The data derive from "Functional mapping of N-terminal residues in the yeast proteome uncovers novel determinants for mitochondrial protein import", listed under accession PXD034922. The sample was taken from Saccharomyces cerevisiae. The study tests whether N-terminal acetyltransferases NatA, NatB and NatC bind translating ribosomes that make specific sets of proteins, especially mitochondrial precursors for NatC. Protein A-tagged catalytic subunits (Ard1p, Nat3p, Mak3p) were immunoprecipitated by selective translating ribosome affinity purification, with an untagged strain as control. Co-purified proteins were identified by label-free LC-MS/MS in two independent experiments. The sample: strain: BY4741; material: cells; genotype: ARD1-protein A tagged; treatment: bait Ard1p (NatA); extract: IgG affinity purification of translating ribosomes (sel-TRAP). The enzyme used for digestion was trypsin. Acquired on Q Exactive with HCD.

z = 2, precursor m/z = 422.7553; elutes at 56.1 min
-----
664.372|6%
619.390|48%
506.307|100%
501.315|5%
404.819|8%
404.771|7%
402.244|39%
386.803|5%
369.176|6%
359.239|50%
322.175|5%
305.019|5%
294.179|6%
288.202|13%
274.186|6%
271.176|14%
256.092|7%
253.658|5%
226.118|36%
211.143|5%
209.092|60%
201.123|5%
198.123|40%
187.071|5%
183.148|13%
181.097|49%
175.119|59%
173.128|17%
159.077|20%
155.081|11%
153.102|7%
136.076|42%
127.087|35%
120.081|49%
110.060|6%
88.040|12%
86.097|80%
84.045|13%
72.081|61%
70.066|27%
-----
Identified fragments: [(175.119, "y1"), (288.202, "y2"), (359.239, "y3"), (506.307, "y4"), (253.658, "y4++"), (619.390, "y5"), (155.081, "b1"), (226.118, "b2"), (271.176, "y2-NH3"), (209.092, "b2-NH3"), (322.175, "b3-NH3"), (127.087, "a1"), (198.123, "a2"), (84.045, "Q-NH3 immonium"), (86.097, "L/I immonium"), (120.081, "F immonium")]
Proposed peptides:
#1 (+26.02)-QALFALR [very likely]
Monoisotopic mass: 843.4967 Da | Precursor error: -0.7 ppm | Intensity explained: 62% | Bond coverage: 6 of 6 | Source protein: N-terminal acetyltransferase A complex catalytic subunit ARD1 (ARD1, P07347) | Precursor neutral mass: 843.496 Da | Residues whose order the peaks leave open: none